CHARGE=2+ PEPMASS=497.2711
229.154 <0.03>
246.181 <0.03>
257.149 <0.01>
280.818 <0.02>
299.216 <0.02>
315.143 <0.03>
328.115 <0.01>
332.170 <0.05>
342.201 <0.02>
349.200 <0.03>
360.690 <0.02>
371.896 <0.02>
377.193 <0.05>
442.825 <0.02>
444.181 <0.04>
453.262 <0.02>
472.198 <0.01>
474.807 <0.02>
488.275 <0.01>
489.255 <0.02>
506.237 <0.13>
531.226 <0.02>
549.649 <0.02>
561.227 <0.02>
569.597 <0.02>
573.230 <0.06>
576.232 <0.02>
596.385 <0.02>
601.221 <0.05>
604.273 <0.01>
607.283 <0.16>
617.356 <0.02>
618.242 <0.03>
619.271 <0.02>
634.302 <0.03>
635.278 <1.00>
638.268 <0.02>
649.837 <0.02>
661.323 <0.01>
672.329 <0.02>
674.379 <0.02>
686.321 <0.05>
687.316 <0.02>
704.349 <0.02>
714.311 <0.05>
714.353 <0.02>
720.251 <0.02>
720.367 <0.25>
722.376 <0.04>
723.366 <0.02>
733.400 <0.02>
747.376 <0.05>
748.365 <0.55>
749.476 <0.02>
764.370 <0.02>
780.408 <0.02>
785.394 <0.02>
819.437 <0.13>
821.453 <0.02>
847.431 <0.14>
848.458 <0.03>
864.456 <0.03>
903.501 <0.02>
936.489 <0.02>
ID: [Carbamidomethyl]-RYEEIVK - medium
Fragment ions: y2-17 at 229.154; y2 at 246.181; EIV internal at 342.201; a2 at 349.200; b2 at 377.193; b3 at 506.237; a4 at 607.283; y5 at 617.356; b4 at 635.278; a5 at 720.367; b5 at 748.365; y6 at 780.408; a6 at 819.437; b6 at 847.431

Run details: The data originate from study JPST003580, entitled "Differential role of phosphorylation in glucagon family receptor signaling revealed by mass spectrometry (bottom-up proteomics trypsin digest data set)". The analysed material came from Homo sapiens. The sample: strain: FreeStyle 293-F; material: cells; treatment: vehicle (DMSO); time: 10 min. The protein sample was treated with trypsin for digestion.